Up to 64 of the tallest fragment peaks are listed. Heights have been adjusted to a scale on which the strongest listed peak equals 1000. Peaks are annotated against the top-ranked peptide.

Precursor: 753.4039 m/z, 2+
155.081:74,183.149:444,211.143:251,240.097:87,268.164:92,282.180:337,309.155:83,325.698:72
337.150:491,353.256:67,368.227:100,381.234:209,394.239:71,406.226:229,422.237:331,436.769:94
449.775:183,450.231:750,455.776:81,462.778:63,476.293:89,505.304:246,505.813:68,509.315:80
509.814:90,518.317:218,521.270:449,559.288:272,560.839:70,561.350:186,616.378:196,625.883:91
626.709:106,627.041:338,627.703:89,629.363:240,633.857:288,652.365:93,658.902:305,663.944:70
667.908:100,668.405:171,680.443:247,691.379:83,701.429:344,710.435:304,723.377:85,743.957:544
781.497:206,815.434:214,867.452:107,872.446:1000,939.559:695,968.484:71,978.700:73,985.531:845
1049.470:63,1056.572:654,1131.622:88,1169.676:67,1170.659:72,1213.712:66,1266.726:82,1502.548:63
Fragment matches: 406.226 -> y4, 505.304 -> y5 +V, 652.365 -> y6 +F, 815.434 -> y7 +Y, 872.446 -> y8 +G, 985.531 -> y9 +L, 1056.572 -> y10 +A, 1169.676 -> y11 +L, 1266.726 -> y12 +P, 633.857 -> y12++, 240.097 -> b2 +[-17.0265]-QQ, 337.150 -> b3 +P, 450.231 -> b4 +L, 521.270 -> b5 +A, 691.379 -> b7 +LG, 309.155 -> a3, 422.237 -> a4, 183.149 -> int PL-CO, 211.143 -> int PL, 282.180 -> int PLA
First choice: [-17.0265]-QQPLALGYFVSTAK (very high)
Modifications: cyclisation to pyroglutamate on the N-terminus
Molecular formula: C71H108N16O20
Order taken from the database: Q1-Q2, S11-K14

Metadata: The material is from Homo sapiens. Sample conditions: strain: NB4; material: cells; medium: RPMI-1640; method: label-free nanoLC-MS/MS, Q Exactive, Top10 HCD. Spectra were acquired by HCD fragmentation.